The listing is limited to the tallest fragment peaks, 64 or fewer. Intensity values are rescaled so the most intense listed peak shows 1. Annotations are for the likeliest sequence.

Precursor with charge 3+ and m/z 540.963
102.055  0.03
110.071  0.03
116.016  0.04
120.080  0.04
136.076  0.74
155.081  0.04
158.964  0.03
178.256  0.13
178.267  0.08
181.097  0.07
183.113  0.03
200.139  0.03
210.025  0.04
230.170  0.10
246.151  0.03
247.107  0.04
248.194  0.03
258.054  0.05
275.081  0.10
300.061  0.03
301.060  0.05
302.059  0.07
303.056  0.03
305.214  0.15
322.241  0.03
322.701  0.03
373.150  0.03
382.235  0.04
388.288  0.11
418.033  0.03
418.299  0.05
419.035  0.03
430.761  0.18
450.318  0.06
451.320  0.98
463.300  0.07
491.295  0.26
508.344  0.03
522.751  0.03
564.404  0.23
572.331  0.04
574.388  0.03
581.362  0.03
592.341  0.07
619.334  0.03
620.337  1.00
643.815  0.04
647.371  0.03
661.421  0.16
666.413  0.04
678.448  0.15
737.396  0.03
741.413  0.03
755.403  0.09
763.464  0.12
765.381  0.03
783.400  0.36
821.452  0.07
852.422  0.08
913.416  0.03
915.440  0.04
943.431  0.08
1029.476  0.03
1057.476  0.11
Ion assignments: 451.320 is y1; 564.404 is y2; 678.448 is y3; 491.295 is b1; 620.337 is b2; 783.400 is b3; 943.431 is b4; 1057.476 is b5; 661.421 is y3-NH3; 821.452 is y4-NH3; 463.300 is a1; 592.341 is a2; 755.403 is a3; 915.440 is a4; 1029.476 is a5; 275.081 is internal C(cam)N; 102.055 is imm E; 136.076 is imm Y; 305.214 is tag ion
Peptide call: (tmtpro)-WEYC(cam)NLK(tmtpro)
Posterior probability: 99%
Mods: a TMTpro tag on the N-terminus, carbamidomethylation on C4 and a TMTpro tag on K7 | Formula: C62[13C]14H115N13[15N]4O19S | Theoretical neutral mass: 1619.8627 Da | Backbone bonds with an ion: 6 of 6 | Organism: Mus musculus | Order not shown by the fragments: none

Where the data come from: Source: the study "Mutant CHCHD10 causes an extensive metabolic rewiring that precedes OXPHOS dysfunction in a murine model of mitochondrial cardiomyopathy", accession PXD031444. organism=Mus musculus. Cleaved with trypsin. Run on Orbitrap Fusion Lumos, fragmented with HCD.